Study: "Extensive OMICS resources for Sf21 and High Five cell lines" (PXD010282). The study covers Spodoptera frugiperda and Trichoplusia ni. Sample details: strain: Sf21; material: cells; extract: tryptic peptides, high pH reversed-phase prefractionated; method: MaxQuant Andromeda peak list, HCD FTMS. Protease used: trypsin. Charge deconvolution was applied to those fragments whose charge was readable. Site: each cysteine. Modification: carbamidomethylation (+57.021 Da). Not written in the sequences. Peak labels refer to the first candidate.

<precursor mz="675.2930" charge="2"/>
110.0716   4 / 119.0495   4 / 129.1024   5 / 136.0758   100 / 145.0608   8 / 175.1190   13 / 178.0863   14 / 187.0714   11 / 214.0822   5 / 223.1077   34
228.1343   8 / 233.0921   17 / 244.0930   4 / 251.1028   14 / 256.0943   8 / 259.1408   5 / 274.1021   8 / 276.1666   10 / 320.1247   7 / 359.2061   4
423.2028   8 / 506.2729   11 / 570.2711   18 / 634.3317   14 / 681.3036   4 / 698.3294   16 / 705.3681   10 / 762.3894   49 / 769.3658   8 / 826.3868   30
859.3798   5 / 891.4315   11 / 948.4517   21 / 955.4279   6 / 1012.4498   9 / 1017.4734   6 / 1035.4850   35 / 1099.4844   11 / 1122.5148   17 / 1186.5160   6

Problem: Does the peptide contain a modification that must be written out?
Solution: Yes, record oxidation on M10.

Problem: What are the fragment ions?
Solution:
y1 175.1190
y2 276.1666
y3 423.2028
y4 570.2711
y5 698.3294
y6 769.3658
y7 826.3868
y8 955.4279
y9 1012.4498
y10 1099.4844
y11 1186.5160
b2 251.1028
y2-NH3 259.1408
y3-CH4SO 359.2061
y4-CH4SO 506.2729
y5-CH4SO 634.3317
y5-NH3 681.3036
y6-CH4SO 705.3681
y7-CH4SO 762.3894
y8-CH4SO 891.4315
y9-CH4SO 948.4517
y10-CH4SO 1035.4850
y11-CH4SO 1122.5148
b2-H2O 233.0921
b3-H2O 320.1247
a2 223.1077
int SG 145.0608
int GE 187.0714
int GEG 244.0930
int SGE-H2O 256.0943
int SGE 274.1021
imm. Y 136.0758

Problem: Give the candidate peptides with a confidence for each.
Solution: YSSGEGAQFM[+15.9949]TR, 0.99

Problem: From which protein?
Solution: Pescadillo homolog (SFRICE_015315, A0A2H1VIK2, Spodoptera frugiperda), residues 9 to 20; number of other genes with the same peptide: 2.

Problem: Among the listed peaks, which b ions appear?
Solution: b2.

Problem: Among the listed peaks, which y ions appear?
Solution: y1, y2, y3, y4, y5, y6, y7, y8, y9, y10 and y11.

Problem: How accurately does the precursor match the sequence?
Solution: The m/z should be 675.2932 in theory, so the error is -0.2 ppm.